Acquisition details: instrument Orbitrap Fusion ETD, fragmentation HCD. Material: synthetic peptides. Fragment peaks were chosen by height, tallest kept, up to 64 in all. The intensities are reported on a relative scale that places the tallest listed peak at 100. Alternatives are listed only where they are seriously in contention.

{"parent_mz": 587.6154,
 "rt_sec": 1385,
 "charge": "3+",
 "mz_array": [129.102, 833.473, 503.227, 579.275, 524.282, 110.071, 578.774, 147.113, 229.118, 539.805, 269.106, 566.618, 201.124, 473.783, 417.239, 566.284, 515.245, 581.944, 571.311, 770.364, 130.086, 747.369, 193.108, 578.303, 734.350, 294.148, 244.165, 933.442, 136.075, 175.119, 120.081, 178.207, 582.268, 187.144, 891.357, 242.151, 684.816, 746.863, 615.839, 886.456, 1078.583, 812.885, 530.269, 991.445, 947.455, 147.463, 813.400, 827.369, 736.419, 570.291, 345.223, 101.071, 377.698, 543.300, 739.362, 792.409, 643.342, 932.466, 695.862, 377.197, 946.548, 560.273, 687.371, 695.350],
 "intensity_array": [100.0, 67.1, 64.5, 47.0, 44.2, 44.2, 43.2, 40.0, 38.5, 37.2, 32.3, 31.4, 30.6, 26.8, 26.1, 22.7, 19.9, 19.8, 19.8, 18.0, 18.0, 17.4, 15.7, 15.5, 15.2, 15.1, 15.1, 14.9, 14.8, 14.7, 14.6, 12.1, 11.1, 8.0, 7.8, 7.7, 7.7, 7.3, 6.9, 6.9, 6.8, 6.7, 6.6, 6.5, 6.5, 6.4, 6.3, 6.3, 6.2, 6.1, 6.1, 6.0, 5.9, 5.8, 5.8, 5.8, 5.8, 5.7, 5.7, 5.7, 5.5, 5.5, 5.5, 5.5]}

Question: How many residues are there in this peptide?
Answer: Residue count: 14.

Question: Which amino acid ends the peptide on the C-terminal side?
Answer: Lysine, K.

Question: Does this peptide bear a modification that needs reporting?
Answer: Yes, oxidation on M13.

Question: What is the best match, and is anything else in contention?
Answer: {"HMFVKQVDMDHVM(ox)K": "very strong, 99%"}

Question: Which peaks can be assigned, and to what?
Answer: 129.102 = y1-H2O, 110.071 = immonium H, 147.113 = y1, 269.106 = b2, 566.618 = prec-CH4SO+++ isotope, 566.284 = prec-CH4SO+++, 515.245 = b4, 581.944 = prec-NH3+++, 130.086 = y1-NH3, 734.350 = b12++, 294.148 = y2, 120.081 = immonium F, 582.268 = prec-NH3+++ isotope, 891.357 = y7, 684.816 = b11++, 746.863 = y12++, 530.269 = y4, 827.369 = y7-CH4SO, 101.071 = immonium Q, 377.698 = b6-NH3++, 643.342 = b5, 377.197 = b6-H2O++

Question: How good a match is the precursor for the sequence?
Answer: The error is +2.0 ppm, given a calculated m/z of 587.6142.